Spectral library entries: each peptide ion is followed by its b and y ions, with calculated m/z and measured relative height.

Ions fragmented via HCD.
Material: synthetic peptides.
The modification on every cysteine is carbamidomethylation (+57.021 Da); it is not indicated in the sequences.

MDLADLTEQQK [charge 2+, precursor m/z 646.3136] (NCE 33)
147.113	10	y1
247.075	100	b2
275.171	11	y2
360.159	46	b3
403.230	11	y3
431.196	5	b4
523.280	1	y9^2+
532.273	17	y4
546.223	7	b5
633.320	40	y5
659.307	2	b6
746.404	30	y6
760.355	1	b7
861.431	61	y7
889.397	1	b8
932.468	53	y8
1045.552	19	y9
1160.579	15	y10

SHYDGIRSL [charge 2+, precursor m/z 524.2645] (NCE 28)
110.071	2	immonium H
132.102	1	y1
219.134	1	y2
225.098	74	b2
375.235	3	y3
388.162	15	b3
415.201	4	b7^2+
458.717	2	b8^2+
480.749	27	y8^2+
488.319	1	y4
503.188	5	b4
545.341	21	y5
560.210	1	b5
660.367	29	y6
673.294	2	b6
823.431	100	y7

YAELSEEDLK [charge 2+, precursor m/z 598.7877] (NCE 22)
147.113	8	y1
235.108	87	b2
260.197	13	y2
360.674	2	y6^2+
364.150	53	b3
375.224	5	y3
417.216	1	y7^2+
477.234	22	b4
481.737	8	y8^2+
504.266	9	y4
517.256	3	y9^2+
564.266	5	b5
633.309	16	y5
693.309	2	b6
720.341	79	y6
822.352	1	b7
833.425	56	y7
937.379	7	b8
962.468	100	y8
1033.505	25	y9
1050.463	3	b9

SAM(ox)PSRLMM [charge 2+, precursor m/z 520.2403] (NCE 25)
150.058	26	y1
159.076	7	b2
281.099	3	y2
306.112	9	b3
367.688	3	y6^2+
380.195	3	b7^2+
441.206	41	y7^2+
445.715	8	b8^2+
476.724	2	y8^2+
637.316	2	y5
734.369	100	y6
759.382	8	b7
881.404	10	y7
890.422	11	b8

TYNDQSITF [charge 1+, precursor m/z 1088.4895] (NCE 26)
265.118	24	b2
267.134	15	y2
379.161	20	b3
380.218	2	y3
467.250	4	y4
494.188	68	b4
595.309	16	y5
622.247	83	b5
709.279	100	b6
710.336	4	y6
822.363	66	b7
824.378	10	y7
923.411	43	b8

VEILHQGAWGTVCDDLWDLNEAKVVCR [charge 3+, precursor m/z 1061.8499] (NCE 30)
175.119	52	y1
229.118	65	b2
335.150	39	y2
342.202	70	b3
434.218	57	y3
455.286	8	b4
488.256	9	y8^2+
533.286	67	y4
544.798	52	y9^2+
592.345	57	b5
602.311	25	y10^2+
661.381	50	y5
695.351	36	y11^2+
720.404	70	b6
732.419	69	y6
751.893	28	y12^2+
777.425	22	b7
809.406	18	y13^2+
841.386	20	b15^2+
848.462	63	b8
861.461	51	y7
946.935	8	y15^2+
975.504	86	y8
1034.542	46	b9
1075.504	29	y18^2+
1088.588	66	y9
1091.563	28	b10
1168.544	27	y19^2+
1192.611	27	b11
1203.615	100	y10
1232.573	30	y21^2+
1291.679	27	b12
1296.602	19	y22^2+
1389.694	56	y11
1681.764	18	b15

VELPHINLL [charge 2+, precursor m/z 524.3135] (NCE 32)
132.102	22	y1
229.118	100	b2
245.186	10	y2
288.661	1	b5^2+
342.202	5	b3
402.224	12	b7^2+
458.766	1	b8^2+
472.313	3	y4
576.314	19	b5
609.372	25	y5
689.398	24	b6
706.425	52	y6
803.441	36	b7
819.509	43	y7
916.525	13	b8
948.551	16	y8

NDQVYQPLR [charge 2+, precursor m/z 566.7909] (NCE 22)
175.119	6	y1
230.077	17	b2
288.203	1	y2
338.692	1	y5^2+
358.136	50	b3
385.256	55	y3
388.227	1	y6^2+
452.256	15	y7^2+
457.204	45	b4
509.769	6	y8^2+
513.314	29	y4
620.267	9	b5
676.378	100	y5
748.326	9	b6
775.446	40	y6
845.379	1	b7
903.505	16	y7
958.463	2	b8
1018.532	1	y8